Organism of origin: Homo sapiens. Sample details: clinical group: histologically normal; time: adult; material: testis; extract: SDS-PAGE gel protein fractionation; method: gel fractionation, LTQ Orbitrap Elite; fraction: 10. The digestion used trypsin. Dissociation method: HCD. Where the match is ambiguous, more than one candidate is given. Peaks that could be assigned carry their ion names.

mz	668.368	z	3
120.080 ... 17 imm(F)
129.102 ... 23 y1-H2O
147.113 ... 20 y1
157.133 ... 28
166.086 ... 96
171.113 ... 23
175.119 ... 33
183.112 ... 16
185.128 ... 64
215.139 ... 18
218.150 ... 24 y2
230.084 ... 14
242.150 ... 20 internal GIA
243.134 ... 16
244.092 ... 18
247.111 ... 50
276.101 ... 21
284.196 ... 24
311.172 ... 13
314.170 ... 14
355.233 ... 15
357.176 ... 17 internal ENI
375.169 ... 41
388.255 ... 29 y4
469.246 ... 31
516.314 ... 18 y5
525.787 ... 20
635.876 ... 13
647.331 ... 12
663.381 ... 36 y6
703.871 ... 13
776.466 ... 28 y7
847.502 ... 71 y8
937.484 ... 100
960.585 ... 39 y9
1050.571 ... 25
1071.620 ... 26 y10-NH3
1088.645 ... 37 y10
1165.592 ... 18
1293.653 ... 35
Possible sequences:
1. [Carbamyl]-QENIRVMQLALFQGIAK with an M+1 precursor	90%
Modified residues: carbamylation on the N-terminus
Molecular formula: C88H148N26O25S
Calculated mass: 2001.0830 Da
Bond coverage: 9 of 16
Protein match: Peptidylprolyl isomerase domain and WD repeat-containing protein 1 (PPWD1, Q96BP3)
Measured neutral mass: 2002.082 Da (M+1 peak)
Order not fixed by the main ion series: Q1-M7, G14-I15
Probable second peptide in the scan: IAVALEIGADLPSNHVIDR (3+, m/z 668.37): 175.12 -> y1, 185.13 -> b2, 284.20 -> b3, 355.23 -> b4, 937.48 -> y8, 1050.57 -> y9, 1165.59 -> y10, 1293.65 -> y12